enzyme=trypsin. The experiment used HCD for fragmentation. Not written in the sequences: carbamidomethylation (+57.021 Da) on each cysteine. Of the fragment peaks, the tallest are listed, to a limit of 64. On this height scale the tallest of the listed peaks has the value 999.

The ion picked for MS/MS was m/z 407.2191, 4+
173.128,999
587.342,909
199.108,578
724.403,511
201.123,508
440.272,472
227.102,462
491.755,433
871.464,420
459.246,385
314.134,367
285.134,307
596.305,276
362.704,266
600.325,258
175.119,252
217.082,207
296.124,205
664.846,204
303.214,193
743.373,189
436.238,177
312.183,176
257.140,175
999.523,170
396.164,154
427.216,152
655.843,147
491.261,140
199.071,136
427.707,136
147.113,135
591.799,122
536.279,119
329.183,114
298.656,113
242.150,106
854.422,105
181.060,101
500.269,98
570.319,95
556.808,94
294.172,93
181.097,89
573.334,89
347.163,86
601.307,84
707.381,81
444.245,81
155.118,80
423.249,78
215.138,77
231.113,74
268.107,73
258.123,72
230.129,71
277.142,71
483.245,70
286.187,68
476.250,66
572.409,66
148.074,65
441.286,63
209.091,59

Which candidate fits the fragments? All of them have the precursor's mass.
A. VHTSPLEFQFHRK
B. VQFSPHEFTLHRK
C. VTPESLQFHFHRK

Answer: C
Matched b and y fragment ions: 5 for A, 3 for B and 16 for C.

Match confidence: 99%
Peak labels: 173.128 a(2)+, 587.342 y(4)+, 199.108 internal-TP, 724.403 y(5)+, 201.123 b(2)+, 440.272 y(3)+, 227.102 internal-PE, 491.755 y(7)-NH3++, 871.464 y(6)+, 314.134 internal-PES, 285.134 internal-FH, 362.704 y(5)++, 600.325 y(9)++, 217.082 internal-ES, 296.124 internal-PES-H2O, 664.846 y(10)++, 303.214 y(2)+, 436.238 y(6)++, 257.140 internal-FH-CO, 999.523 y(7)+, 427.216 b(4)+, 655.843 y(10)-H2O++, 199.071 internal-ES-H2O, 147.113 y(1)+, 329.183 internal-SLQ, 242.150 internal-LQ, 500.269 y(7)++, 570.319 y(4)-NH3+, 556.808 y(8)++, 294.172 y(4)++, 181.097 internal-TP-H2O, 423.249 y(3)-NH3+, 286.187 y(2)-NH3+, 476.250 internal-SLQF, 209.091 internal-PE-H2O